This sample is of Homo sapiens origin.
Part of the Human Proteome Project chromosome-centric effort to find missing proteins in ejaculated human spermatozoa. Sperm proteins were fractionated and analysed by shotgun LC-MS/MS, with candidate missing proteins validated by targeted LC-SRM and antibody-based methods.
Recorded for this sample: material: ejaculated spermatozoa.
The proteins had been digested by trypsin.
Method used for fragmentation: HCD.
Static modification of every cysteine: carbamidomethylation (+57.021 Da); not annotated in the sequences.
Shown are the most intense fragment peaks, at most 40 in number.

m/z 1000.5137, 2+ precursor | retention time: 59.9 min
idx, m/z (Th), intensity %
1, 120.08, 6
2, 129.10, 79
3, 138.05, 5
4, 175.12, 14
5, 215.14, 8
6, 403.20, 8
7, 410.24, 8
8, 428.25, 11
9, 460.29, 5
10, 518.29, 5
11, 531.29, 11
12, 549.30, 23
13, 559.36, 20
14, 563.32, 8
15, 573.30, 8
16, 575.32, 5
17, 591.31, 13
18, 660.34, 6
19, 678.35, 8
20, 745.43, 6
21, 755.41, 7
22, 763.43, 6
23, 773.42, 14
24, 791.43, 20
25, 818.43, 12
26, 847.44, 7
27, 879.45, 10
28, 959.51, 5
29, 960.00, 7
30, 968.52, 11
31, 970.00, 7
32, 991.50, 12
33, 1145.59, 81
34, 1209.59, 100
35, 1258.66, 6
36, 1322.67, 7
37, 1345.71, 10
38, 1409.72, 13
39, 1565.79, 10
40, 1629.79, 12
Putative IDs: {"ELKGYSIPFM(ox)GSDVSVVR": 0.99}
Molecular formula: C89H142N22O28S
Mass error: +2.2 ppm
Explained intensity: 68%
Bonds covered: 10 of 17
From protein: Saccharopine dehydrogenase-like oxidoreductase (SCCPDH, Q8NBX0)
Protein positions: 240-257
Organism: Homo sapiens
Peak labels:
175.12,y1+
460.29,y4+
559.36,y5+
818.43,y8+
1209.59,y11+
1322.67,y12+
1409.72,y13+
1629.79,y15+
879.45,y16++
428.25,b4+
591.31,b5+
678.35,b6+
791.43,b7+
1145.59,y11-CH4SO+
1345.71,y13-CH4SO+
1565.79,y15-CH4SO+
410.24,b4-H2O+
573.30,b5-H2O+
660.34,b6-H2O+
773.42,b7-H2O+
215.14,a2+
563.32,a5+
991.50,prec-H2O++
120.08,imm. F